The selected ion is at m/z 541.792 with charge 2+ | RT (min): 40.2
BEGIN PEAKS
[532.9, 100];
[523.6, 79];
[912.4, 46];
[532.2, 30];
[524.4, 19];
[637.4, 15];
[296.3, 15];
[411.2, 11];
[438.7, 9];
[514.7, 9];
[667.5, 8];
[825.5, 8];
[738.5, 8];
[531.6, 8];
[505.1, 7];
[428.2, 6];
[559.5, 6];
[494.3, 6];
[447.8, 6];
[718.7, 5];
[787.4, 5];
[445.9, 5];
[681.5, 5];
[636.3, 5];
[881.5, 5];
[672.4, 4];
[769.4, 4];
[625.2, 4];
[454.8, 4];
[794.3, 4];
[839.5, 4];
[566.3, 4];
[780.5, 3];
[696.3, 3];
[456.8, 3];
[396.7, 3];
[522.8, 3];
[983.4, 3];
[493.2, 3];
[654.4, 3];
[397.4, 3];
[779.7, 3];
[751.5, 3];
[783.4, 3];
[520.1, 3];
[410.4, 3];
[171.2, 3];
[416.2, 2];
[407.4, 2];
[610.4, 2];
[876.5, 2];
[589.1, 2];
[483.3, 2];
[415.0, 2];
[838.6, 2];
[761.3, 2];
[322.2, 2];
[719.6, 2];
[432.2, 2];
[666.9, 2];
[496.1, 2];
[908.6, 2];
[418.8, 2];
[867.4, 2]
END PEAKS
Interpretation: VASSTLLDDR(+6)
Probability correct: 99%
Could also be: none in contention
Mods: a heavy SILAC label on R10
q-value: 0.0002
Precursor neutral mass: 1081.569 Da
Interpreted peaks:
b(2)	171.2
y(2)	296.3
y(3)	411.2
b(5)-H2O	428.2
p-H2O^2+	532.9
b(6)	559.5
y(5)	637.4
b(7)-H2O	654.4
b(7)	672.4
y(6)	738.5
b(8)-H2O	769.4
b(8)	787.4
y(7)	825.5
y(8)	912.4

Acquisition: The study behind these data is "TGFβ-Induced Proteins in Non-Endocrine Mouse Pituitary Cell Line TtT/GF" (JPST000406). The sample is from Mus musculus. The sample: strain: TtT/GF; material: cultured cells; silac mix: vehicle (light) and TGFβ (heavy); fraction: fraction 3. Cleavage enzyme: trypsin. These spectra were measured on LTQ Orbitrap. Expect fragment mass errors of up to 0.5 m/z.